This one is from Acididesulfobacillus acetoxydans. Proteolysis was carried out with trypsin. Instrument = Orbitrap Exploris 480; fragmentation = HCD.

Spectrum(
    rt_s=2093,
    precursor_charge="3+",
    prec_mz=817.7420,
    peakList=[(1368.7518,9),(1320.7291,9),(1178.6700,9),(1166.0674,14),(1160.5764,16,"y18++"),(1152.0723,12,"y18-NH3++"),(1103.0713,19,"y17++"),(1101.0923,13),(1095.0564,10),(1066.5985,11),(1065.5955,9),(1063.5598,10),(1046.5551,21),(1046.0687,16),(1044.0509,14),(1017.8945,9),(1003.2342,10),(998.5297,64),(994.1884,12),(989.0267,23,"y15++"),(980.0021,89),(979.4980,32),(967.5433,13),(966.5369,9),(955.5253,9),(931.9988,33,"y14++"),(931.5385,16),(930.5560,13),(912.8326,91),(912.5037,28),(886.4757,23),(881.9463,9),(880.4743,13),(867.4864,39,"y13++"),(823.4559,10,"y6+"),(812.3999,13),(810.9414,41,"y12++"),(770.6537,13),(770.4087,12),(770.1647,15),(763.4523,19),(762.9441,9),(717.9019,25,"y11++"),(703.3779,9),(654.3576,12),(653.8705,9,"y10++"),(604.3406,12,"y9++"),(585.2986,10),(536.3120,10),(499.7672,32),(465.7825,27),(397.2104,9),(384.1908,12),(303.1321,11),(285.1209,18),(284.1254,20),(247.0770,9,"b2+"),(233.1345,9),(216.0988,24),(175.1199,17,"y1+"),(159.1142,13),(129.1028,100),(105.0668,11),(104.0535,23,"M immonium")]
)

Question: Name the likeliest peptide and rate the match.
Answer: MDNNNELWQVRLDKIEMFR
Estimated confidence: very high
Alternative assignments: nothing close
Probably mixed in: SQSVKPPELVIKPVQNDMEVDIPEFLRR (4+, m/z 816.70): b2+ 216.0988; b3+ 303.1321; y7+ 930.5560; b9+ 966.5369; b10+ 1065.5955